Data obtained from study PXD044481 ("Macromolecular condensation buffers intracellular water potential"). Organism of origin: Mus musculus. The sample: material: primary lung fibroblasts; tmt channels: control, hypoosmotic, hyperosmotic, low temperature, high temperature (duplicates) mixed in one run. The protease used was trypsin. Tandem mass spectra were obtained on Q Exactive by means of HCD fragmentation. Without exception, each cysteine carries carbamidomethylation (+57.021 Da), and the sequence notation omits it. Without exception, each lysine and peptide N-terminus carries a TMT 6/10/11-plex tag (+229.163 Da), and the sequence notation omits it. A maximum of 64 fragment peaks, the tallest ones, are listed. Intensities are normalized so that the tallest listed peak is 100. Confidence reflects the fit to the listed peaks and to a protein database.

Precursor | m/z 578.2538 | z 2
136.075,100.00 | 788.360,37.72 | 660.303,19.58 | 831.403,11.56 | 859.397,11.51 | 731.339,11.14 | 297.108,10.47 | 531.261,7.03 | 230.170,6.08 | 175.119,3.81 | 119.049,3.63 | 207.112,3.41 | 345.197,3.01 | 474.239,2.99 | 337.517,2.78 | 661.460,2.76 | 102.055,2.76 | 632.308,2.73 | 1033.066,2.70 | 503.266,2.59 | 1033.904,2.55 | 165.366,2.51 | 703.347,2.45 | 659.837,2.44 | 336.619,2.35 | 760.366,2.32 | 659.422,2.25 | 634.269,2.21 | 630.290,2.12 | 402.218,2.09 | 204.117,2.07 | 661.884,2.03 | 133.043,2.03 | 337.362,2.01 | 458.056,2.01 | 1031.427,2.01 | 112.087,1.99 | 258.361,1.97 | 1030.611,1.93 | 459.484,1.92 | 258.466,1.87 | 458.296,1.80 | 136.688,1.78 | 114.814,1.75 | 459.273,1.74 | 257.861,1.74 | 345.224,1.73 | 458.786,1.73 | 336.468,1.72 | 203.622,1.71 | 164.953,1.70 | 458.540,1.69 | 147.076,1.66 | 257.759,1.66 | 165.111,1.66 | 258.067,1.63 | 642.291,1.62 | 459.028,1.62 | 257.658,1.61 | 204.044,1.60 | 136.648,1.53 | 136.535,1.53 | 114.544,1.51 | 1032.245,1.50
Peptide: DGEEAGAYD (99%)
Modified residues: only the fixed ones | Chemical formula: C45[13C]4H71N10[15N]O21 | Mass error: -0.0 ppm | Intensity explained: 71% | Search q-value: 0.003 | Protein: Protein disulfide-isomerase A3 (Pdia3, P27773) | Protein positions: 108-116 | Taxon: Mus musculus | Observed mass: 1154.493 Da | Order not shown by the fragments: Y8-D9
Ions assigned: 102.055: E immonium; 136.075: Y immonium; 230.170: tag ion; 297.108: y2; 345.197: b1; 402.218: b2; 503.266: a3; 531.261: b3; 632.308: a4; 642.291: b4-18; 660.303: b4; 703.347: a5; 731.339: b5; 760.366: a6; 788.360: b6; 831.403: a7; 859.397: b7